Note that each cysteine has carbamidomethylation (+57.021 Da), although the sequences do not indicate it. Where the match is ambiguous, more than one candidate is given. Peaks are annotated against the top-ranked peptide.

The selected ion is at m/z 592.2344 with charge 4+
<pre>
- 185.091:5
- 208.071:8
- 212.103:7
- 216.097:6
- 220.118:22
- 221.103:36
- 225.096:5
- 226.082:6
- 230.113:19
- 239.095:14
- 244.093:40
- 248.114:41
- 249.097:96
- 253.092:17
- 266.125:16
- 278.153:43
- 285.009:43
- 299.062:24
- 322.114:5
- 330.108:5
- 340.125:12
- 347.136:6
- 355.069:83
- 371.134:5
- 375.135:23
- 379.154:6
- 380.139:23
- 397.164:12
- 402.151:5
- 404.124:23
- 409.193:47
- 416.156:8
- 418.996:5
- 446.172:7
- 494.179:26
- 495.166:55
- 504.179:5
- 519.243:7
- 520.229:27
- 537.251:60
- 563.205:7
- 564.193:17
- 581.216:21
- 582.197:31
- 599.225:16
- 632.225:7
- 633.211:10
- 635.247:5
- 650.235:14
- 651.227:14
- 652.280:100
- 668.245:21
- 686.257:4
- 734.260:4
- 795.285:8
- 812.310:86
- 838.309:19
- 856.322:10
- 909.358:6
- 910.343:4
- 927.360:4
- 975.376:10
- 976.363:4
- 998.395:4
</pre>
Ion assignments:
y2 +MK	278.153
y3 +M	409.193
y4 +Q	537.251
y5 +N(deam)	652.280
y6 +C	812.310
y7 +Y	975.376
b2 +QH	266.125
b3 +M	397.164
b5 +DS	599.225
b6 +S	686.257
y4-H2O	519.243
y4-NH3	520.229
y5-NH3	635.247
y6-NH3	795.285
b2-H2O	248.114
b2-NH3	249.097
b3-H2O	379.154
b3-NH3	380.139
b4-H2O	494.179
b4-NH3	495.166
b5-H2O	581.216
b5-NH3	582.197
b6-H2O	668.245
b8-H2O	856.322
b9-H2O	927.360
b10-H2O	998.395
internal SAA-H2O	212.103
internal N(deam)Q-CO	216.097
internal SAA	230.113
internal N(deam)Q	244.093
internal N(deam)QM	375.135
internal CN(deam)Q	404.124
Leading candidate: QHMDSSTSAASSSNYCN(deam)QMMK [98%]
Modifications: deamidation on N17; Precursor mass error: +0.2 ppm; Matched intensity: 67%; Bonds covered: 10 of 20; Protein match: Ribonuclease pancreatic (RNASE1, P61823); Species: Bos taurus; Order not fixed by the main ion series: Q1-H2, D4-S5, T7-N14, M20-K21

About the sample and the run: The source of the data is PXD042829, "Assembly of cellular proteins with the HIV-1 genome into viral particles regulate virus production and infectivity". Derived from Homo sapiens. Sample conditions: strain: SupT1; material: virion RNA interactome capture eluate (oligo(dT) capture of purified viral particles). For digestion, trypsin was used. Instrument used: Q Exactive. Fragments with a clear isotope pattern were recalculated as singly charged ions.